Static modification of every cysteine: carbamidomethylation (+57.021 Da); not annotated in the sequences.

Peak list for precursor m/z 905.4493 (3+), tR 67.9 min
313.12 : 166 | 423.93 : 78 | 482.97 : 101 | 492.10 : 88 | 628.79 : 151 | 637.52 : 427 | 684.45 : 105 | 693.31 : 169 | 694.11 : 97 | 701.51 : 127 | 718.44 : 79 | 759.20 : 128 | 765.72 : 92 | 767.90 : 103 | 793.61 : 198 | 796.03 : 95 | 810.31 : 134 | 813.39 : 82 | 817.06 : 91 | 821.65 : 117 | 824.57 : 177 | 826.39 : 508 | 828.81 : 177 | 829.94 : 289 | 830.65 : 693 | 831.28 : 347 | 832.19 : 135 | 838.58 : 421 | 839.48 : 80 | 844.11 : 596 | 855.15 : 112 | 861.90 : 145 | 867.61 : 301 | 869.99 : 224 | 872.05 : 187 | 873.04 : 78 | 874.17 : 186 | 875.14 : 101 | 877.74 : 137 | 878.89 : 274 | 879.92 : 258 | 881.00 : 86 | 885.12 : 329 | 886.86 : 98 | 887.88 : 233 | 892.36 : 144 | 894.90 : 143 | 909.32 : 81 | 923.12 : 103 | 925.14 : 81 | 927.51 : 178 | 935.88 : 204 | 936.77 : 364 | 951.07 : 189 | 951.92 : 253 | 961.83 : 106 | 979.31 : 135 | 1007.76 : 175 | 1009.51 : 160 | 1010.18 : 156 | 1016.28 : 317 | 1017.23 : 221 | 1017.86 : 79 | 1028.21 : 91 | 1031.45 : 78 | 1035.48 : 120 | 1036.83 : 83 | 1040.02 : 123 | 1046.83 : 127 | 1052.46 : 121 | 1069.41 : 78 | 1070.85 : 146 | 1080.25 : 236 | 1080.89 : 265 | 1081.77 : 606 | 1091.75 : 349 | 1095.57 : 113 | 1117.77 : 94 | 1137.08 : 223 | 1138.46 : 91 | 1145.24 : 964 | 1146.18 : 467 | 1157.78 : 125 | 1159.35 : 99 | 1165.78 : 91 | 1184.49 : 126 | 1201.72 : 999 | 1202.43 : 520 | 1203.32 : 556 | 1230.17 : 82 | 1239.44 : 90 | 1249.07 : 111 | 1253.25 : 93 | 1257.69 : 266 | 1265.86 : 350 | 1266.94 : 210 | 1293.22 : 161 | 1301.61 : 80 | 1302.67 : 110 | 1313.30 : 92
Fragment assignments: {"637.52": "y11++", "701.51": "y12++", "830.65": "y14++", "894.90": "y15++", "1016.28": "y17++", "1145.24": "y19++", "1201.72": "y20++", "1265.86": "y21++", "844.11": "y21+++", "313.12": "b3+", "684.45": "b6+", "813.39": "b7+", "1184.49": "b10+"}
ID: IAQLEEELEEEQGNTELIN[Deamidated]DRLK
Estimated probability: 50%
Competing matches: IAQLEEELEEEQGN[Deamidated]TELINDRLK (prob. 30%); anything else (prob. 20%)
Measured neutral mass: 2713.326 Da

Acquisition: Enzyme: trypsin. Acquired with CID fragmentation. Fragment m/z values are accurate only to about 0.5.